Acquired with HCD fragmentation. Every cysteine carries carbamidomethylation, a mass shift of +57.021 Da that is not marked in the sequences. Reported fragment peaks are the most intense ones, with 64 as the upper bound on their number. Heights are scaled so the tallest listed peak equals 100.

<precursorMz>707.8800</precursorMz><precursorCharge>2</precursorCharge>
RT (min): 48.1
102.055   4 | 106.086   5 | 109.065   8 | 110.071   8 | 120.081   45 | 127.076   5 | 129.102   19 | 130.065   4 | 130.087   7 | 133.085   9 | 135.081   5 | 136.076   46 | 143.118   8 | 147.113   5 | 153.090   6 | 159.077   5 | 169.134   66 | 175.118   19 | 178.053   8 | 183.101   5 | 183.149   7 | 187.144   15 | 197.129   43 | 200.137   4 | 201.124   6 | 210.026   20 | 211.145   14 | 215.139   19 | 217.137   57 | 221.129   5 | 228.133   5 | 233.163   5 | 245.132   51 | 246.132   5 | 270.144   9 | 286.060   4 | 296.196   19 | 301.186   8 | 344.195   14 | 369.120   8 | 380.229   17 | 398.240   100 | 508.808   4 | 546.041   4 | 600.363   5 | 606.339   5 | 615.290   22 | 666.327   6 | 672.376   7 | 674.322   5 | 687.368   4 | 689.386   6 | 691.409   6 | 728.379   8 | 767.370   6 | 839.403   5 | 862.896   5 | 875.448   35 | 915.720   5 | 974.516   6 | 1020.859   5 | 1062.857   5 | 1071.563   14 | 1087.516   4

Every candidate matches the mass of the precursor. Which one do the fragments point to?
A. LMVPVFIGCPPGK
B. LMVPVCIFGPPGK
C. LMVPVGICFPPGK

LMVPVFIGCPPGK, choice A. Matched b and y ions: 10 for A, 8 for B and 8 for C.

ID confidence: high
Ions assigned: immonium F at 120.08 | y1-H2O at 129.10 | y1-NH3 at 130.09 | y1 at 147.11 | internal VP-CO at 169.13 | internal VP at 197.13 | a2 at 217.14 | b2 at 245.13 | internal VPV at 296.20 | y3 at 301.19 | b3 at 344.20 | y4-H2O at 380.23 | y4 at 398.24 | y6 at 615.29 | y7 at 728.38 | y8 at 875.45 | y9 at 974.52 | y10 at 1071.56